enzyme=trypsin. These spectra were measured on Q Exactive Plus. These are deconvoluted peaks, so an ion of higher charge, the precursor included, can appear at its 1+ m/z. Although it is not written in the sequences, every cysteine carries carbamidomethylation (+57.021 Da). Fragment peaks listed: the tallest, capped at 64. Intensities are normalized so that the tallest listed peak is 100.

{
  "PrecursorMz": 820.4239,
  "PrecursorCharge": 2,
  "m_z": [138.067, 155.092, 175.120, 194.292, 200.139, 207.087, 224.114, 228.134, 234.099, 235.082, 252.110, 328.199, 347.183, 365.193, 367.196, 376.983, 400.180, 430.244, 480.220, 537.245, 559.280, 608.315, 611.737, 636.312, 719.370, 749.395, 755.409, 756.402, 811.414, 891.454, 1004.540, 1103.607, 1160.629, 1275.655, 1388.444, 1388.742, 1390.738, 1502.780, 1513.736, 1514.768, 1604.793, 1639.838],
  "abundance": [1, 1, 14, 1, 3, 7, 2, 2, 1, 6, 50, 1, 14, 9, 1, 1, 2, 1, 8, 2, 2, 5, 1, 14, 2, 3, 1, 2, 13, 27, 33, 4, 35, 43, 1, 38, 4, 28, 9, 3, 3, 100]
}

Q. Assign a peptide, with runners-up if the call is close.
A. HNIDGVIATNTTLDR
How sure: secure

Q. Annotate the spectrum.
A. y1 175.120, internal NI-CO 200.139, a2 224.114, internal NI 228.134, b2-H2O 234.099, b2-NH3 235.082, b2 252.110, b3-H2O 347.183, b3 365.193, internal NIDG 400.180, b4 480.220, b5 537.245, a6 608.315, b6 636.312, y6 719.370, b7 749.395, precursor-H2O++ 811.414, y8 891.454, y9 1004.540, y10 1103.607, y11 1160.629, y12 1275.655, y13 1388.742, y14 1502.780, precursor 1639.838

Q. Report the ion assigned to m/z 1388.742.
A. m/z 1388.742 represents y13, namely the last 13 residues (IDGVIATNTTLDR), charge 1+.

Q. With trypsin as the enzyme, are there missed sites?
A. No missed sites.

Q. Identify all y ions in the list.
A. y1, y6, y8, y9, y10, y11, y12, y13 and y14.